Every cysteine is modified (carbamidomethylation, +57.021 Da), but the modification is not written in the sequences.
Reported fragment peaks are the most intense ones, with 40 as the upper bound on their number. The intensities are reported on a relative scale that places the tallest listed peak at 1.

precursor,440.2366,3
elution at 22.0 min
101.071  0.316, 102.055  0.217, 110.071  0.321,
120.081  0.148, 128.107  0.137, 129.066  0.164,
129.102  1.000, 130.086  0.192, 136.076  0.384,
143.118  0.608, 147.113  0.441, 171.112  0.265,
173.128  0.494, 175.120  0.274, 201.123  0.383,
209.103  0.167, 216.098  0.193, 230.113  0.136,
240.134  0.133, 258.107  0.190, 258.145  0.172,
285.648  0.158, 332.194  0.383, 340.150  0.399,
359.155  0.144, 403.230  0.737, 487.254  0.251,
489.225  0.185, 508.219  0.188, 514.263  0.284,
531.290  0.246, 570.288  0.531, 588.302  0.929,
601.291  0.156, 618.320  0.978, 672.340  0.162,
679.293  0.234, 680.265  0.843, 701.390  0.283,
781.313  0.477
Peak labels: y1 at 147.113, y3 at 332.194, y4 at 403.230, y5 at 531.290, y6 at 618.320, b4 at 487.254, b5 at 588.302, b6 at 701.390, y1-H2O at 129.102, y1-NH3 at 130.086, y2-NH3 at 258.145, y5-NH3 at 514.263, y6-NH3 at 601.291, b5-H2O at 570.288, b5-H2O^2 at 285.648, internal AG at 129.066, internal LS-CO at 173.128, internal LS at 201.123, internal SQ at 216.098, internal TQ at 230.113, internal QE at 258.107, internal TQE at 359.155, immonium Q at 101.071, immonium E at 102.055
Candidate: KTQETLSQAGQK
Est. probability: 0.99
Mods: none; Formula: C54H95N17O21; Share of listed intensity explained: 65%; Bonds covered: 7 of 11; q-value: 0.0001; Residues the ladder does not order: K1-E4, G10-Q11

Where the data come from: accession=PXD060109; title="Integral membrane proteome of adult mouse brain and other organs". The sample is from Mus musculus. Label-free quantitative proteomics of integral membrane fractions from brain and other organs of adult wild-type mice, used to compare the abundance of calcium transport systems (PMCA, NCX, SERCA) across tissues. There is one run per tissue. Conditions of this sample: genotype: wild type; material: lung; extract: integral membrane fraction (carbonate-extracted); time: adult. Protein digestion was performed with trypsin.